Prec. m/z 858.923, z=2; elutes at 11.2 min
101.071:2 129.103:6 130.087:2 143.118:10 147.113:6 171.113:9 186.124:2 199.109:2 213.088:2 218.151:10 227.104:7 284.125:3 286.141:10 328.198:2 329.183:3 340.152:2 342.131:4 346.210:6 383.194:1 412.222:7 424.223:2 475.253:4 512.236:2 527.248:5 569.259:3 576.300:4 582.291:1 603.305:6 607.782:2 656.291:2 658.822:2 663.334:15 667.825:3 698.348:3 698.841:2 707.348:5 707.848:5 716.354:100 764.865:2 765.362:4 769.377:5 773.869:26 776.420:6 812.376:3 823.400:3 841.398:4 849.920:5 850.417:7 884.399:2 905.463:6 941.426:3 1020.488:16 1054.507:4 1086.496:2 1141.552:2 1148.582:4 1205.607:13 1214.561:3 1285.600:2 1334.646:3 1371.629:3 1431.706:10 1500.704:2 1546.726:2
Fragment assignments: 147.11 (y1), 218.15 (y2), 346.21 (y3), 475.25 (y4), 576.30 (y5), 663.33 (y6), 776.42 (y7), 905.46 (y8), 1020.49 (y9), 1148.58 (y10), 1205.61 (y11), 603.31 (y11 2+), 1334.65 (y12), 667.83 (y12 2+), 1431.71 (y13), 716.35 (y13 2+), 1546.73 (y14), 773.87 (y14 2+), 823.40 (y15 2+), 171.11 (b2), 286.14 (b3), 383.19 (b4), 512.24 (b5), 569.26 (b6), 812.38 (b8), 941.43 (b9), 1054.51 (b10), 1371.63 (b13), 129.10 (y1-H2O), 130.09 (y1-NH3), 328.20 (y3-H2O), 329.18 (y3-NH3), 658.82 (y12-H2O 2+), 707.35 (y13-H2O 2+), 707.85 (y13-NH3 2+), 764.87 (y14-H2O 2+), 765.36 (y14-NH3 2+), 143.12 (a2), 849.92 (prec-H2O 2+), 186.12 (int. GK), 199.11 (int. PE-CO), 213.09 (int. DP), 227.10 (int. PE), 284.13 (int. PEG), 342.13 (int. DPE), 412.22 (int. PEGK), 527.25 (int. PEGKD), 656.29 (int. PEGKDE), 101.07 (Imm-Q), 850.42 (prec-H2O 2+ iso1)
Proposed sequence: AVDPEGKDEISTEQAK
Certainty: 0.99
Formula: C71H117N19O30; Matched intensity: 92%; Bond coverage: 15 of 15; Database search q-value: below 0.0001; Source protein: Pre-heme d1 synthase (DVU_0857, Q72DS2); Protein positions: 61-76; Taxon: Nitratidesulfovibrio vulgaris; Observed mass: 1715.831 Da

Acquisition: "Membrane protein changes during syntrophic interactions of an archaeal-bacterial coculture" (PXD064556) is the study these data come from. Species in the dataset: Nitratidesulfovibrio vulgaris str. Hildenborough and Methanococcus maripaludis S2. Recorded for this sample: material: whole cells; medium: CCMA medium, anaerobic, 37 °C; time: stationary phase. Enzyme: trypsin. For these measurements the instrument was Orbitrap Exploris 480 and fragmentation was done by HCD.